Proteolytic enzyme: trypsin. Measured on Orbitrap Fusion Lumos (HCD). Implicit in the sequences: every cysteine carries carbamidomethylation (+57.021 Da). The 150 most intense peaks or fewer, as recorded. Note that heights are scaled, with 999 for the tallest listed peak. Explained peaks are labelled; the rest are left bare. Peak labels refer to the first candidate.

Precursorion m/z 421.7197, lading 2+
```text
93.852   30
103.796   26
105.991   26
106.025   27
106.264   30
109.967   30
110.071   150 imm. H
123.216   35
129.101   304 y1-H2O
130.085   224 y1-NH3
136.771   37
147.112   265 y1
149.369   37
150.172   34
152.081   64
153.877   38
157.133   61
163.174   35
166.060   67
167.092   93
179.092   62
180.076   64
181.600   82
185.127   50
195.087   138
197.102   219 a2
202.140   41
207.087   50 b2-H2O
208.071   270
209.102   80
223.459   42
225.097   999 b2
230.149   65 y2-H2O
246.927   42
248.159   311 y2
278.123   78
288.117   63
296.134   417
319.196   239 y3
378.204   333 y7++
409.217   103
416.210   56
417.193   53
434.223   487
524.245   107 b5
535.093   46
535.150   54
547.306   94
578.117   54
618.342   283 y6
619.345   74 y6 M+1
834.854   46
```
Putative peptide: SHIEGATK - 95%
Precursor error: -5.4 ppm
Measured neutral mass: 841.425 Da